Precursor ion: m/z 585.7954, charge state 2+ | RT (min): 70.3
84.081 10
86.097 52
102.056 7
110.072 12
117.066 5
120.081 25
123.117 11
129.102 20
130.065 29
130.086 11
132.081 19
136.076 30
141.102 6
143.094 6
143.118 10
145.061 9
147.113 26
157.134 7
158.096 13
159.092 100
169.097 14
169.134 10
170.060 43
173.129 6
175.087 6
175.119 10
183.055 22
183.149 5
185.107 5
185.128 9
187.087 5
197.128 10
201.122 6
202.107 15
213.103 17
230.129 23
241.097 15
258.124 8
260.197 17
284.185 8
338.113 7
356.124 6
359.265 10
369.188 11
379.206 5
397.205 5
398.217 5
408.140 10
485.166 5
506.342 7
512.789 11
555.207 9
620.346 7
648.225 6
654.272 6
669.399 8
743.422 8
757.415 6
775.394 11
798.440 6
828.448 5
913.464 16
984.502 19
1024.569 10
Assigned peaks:
* 84.081 = K-17 immonium
* 86.097 = L/I immonium
* 102.056 = E immonium
* 120.081 = F immonium
* 129.102 = y_1-18
* 130.086 = y_1-17
* 136.076 = Y immonium
* 147.113 = y_1
* 159.092 = W immonium
* 230.129 = a_2
* 258.124 = b_2
* 260.197 = y_2
* 359.265 = y_3
* 408.140 = int DEY
* 555.207 = int DEYF
* 669.399 = y_5
* 798.440 = y_6
* 913.464 = y_7
* 984.502 = y_8
Plausible peptides:
1. WADEYFVIK, 99%
PTMs: none
Explained intensity: 47%
Protein: coproporphyrinogen oxidase (CPX1, D7FL60)
Precursor neutral mass: 1169.576 Da

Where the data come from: The sample originates from Ectocarpus siliculosus. Experimental condition: strain: Ec32; material: histones from isolated nuclei; extract: acid-extracted histones, SDS-PAGE gel band, protease digest. Proteins were cut into peptides with trypsin. Note that the data were acquired on Q Exactive HF-X with HCD fragmentation.